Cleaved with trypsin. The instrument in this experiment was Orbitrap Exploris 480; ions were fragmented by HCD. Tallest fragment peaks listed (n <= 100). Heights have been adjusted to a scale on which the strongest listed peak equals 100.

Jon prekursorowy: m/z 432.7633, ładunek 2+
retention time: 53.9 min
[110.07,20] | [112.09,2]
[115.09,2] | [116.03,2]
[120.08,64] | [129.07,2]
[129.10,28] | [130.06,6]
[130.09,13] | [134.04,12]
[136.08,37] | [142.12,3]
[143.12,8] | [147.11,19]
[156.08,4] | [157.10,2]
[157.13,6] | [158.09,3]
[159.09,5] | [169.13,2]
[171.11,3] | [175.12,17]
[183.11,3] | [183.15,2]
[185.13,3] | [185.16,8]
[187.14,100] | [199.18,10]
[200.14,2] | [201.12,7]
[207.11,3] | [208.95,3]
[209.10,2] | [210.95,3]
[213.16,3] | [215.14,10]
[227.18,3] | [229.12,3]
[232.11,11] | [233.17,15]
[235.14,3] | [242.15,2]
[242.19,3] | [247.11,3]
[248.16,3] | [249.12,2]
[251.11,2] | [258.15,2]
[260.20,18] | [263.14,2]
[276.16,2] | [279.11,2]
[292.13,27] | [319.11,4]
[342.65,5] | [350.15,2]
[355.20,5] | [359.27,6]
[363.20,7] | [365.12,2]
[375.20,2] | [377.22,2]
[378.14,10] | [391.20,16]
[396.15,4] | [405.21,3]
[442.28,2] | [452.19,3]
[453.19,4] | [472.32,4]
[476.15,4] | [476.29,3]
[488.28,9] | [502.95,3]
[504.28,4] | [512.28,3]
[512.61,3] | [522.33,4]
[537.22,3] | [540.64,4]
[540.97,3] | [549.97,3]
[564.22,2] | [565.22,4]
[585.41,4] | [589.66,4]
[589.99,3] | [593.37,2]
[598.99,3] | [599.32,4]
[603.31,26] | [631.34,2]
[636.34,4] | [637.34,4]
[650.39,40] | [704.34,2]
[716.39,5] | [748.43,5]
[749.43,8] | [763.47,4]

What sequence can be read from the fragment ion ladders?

The precursor at m/z 432.7633 with charge 2+ has a neutral mass of 863.512 Da.

Series: y; read from: C-terminus; start: water plus a proton (19.018):
y1 147.11: +128.09 = K
y2 260.20: +113.09 = L/I
y3 359.27: +99.07 = V
y4 522.33: +163.06 = Y
y5 593.37: +71.04 = A
y6 650.39: +57.02 = G
y7 763.47: +113.08 = L/I
Whole peptide (MH+) minus the last y ion: 101.05 = T

The peptide that matches is TLGAYVLK, with a calculated mass of 863.512 Da. Caveat: nothing in these steps tells L from I.

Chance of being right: 99%
Assigned peaks:
- 147.11: y1 +K
- 260.20: y2 +L
- 359.27: y3 +V
- 522.33: y4 +Y
- 593.37: y5 +A
- 650.39: y6 +G
- 763.47: y7 +L
- 215.14: b2 +TL
- 129.10: y1-H2O
- 130.09: y1-NH3
- 242.19: y2-H2O
- 187.14: a2
- 242.15: LGA internal
- 292.13: GAY internal
- 391.20: GAYV internal
- 405.21: LGAY internal
- 136.08: imm Y